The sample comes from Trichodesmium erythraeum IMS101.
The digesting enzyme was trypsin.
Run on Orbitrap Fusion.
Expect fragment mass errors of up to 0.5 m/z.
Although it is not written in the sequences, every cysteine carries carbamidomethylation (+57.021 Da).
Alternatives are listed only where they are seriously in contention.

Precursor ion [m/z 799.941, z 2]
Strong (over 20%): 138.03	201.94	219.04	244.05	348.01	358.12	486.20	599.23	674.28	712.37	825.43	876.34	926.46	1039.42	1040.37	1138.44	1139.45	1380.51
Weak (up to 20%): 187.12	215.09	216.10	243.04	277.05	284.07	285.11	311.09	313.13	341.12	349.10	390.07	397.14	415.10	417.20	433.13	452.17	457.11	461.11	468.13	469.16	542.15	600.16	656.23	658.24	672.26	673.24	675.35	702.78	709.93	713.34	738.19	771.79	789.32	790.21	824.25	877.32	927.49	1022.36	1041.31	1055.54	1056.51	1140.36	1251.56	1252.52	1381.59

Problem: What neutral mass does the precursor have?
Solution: 1597.867 Da; that is (m/z − 1.00728) times 2.

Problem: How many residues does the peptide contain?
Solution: Residue count: 14.

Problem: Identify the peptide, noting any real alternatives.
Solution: {"ITNSQETLIIQNPK": "near certain"}

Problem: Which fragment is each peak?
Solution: [(187.12, "a2+"), (215.09, "b2+"), (244.05, "y2+"), (311.09, "b3-H2O+"), (341.12, "y3-NH3+"), (358.12, "y3+"), (468.13, "y4-H2O+"), (469.16, "y4-NH3+"), (486.20, "y4+"), (599.23, "y5+"), (600.16, "y5+ isotope"), (656.23, "b6-NH3+"), (673.24, "b6+"), (712.37, "y6+"), (713.34, "y6+ isotope"), (825.43, "y7+"), (926.46, "y8+"), (927.49, "y8+ isotope"), (1055.54, "y9+"), (1056.51, "y9+ isotope")]

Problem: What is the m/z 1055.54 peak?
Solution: The peak at m/z 1055.54 comes from y9+, that is, the last 9 residues (ETLIIQNPK), charge 1+.

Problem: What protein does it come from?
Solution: 3-phosphoshikimate 1-carboxyvinyltransferase (aroA, Q10VA4), residues 20 to 33.

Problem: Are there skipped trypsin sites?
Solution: No missed sites.

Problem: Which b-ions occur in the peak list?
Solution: b2 and b6.